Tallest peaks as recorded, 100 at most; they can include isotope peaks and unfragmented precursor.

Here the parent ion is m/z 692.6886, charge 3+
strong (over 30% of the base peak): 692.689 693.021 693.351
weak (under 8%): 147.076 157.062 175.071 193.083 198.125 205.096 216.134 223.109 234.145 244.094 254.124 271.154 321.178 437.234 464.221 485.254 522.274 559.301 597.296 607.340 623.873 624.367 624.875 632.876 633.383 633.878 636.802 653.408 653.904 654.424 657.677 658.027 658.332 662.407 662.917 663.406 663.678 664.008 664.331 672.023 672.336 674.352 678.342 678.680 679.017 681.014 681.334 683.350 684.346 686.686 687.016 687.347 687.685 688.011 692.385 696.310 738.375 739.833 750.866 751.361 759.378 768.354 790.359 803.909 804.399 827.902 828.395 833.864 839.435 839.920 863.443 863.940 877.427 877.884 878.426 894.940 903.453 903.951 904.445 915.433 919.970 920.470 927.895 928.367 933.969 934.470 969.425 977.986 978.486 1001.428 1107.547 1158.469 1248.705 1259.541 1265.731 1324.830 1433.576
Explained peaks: precursor^3 at 692.689; precursor^3 iso1 at 693.021; precursor^3 iso2 at 693.351; precursor-NH3^3 at 687.016; precursor-NH3^3 iso1 at 687.347; b(17)-NH3^2 at 877.427; precursor-H2O^3 at 686.686; y(18)^2 at 903.453; y(18)^2 iso1 at 903.951; precursor-NH3^3 iso2 at 687.685; y(17)^2 at 839.435; y(2)-H2O at 175.071; b(13)^2 at 681.334; b(18)-NH3^2 at 933.969; b(16)-NH3^2 at 827.902; y(16)^2 at 803.909; b(14)-NH3^2 iso1 at 751.361; b(14)-NH3^2 at 750.866; b(18)-NH3^2 iso1 at 934.470; b(2)-NH3 at 254.124; b(2) at 271.154; y(18)-NH3^2 at 894.940; y(2) at 193.083; y(18)^2 iso2 at 904.445; y(10) at 1107.547; y(6) at 559.301; b(10)^2 at 485.254; b(14)^2 at 759.378; b(13)-H2O^2 at 672.336
Suggested sequence: NRQAGAAGSRMNFRPGVLSS
Est. probability: 0.90
Formula: C85H142N32O27S
Error: -0.2 ppm
Source protein: Inter-alpha-trypsin inhibitor heavy chain H4 (ITIH4, Q14624)
Taxon: Homo sapiens
Residues the ladder does not order: N1-R2, G5-R10, M11-F13, P15-L18

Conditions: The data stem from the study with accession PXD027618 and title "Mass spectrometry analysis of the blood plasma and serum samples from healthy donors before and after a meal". The analysed material came from Homo sapiens. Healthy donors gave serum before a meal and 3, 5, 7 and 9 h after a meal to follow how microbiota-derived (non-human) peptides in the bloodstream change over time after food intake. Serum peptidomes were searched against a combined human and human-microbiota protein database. Protease treatment was omitted before the peptides were measured. Instrument used: Q Exactive HF.